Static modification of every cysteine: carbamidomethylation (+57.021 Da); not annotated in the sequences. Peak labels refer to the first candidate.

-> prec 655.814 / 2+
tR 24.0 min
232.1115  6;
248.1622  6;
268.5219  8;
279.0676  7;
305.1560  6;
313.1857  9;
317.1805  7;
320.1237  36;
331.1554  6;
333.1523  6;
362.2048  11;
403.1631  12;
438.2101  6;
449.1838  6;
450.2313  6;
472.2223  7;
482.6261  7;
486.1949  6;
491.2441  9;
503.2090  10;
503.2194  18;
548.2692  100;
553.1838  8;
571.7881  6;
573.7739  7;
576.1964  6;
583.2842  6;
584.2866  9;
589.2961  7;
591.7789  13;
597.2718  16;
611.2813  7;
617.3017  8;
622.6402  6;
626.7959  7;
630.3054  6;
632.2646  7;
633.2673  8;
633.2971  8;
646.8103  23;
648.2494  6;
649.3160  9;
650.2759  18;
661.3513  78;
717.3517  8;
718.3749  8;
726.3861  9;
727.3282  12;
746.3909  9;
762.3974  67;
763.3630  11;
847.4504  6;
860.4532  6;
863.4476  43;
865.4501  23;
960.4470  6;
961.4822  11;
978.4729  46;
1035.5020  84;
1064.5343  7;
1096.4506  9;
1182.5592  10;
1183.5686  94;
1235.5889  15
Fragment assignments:
  248.16 y2 +TK
  362.20 y3 +N
  491.24 y4 +E
  548.27 y5 +G
  661.35 y6 +I
  762.40 y7 +T
  863.45 y8 +T
  978.47 y9 +D
  1035.50 y10 +G
  1182.56 y11 +F
  591.78 y11^2+
  333.15 b4
  650.28 b7 +DTT
  763.36 b8 +I
  960.45 y9-18
  1235.59 y12-18
  632.26 b7-18
  646.81 parent-18^2+
  320.12 internal FGD
Candidates, best first:
1. GAFGDTTIGENTK - 0.99
Chemical formula: C55H87N15O22
Calculated monoisotopic mass: 1309.6150 Da
Intensity explained: 56%
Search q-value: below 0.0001
Protein's organism: Caulobacter vibrioides

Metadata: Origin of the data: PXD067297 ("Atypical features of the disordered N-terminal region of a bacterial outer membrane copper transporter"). Taxonomy: Caulobacter vibrioides NA1000. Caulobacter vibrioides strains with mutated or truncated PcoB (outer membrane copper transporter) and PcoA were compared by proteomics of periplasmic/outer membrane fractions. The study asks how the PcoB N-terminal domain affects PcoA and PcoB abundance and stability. Experimental condition: strain: NA1000; medium: PYE. Cleavage enzyme: trypsin. The instrument used was timsTOF Pro.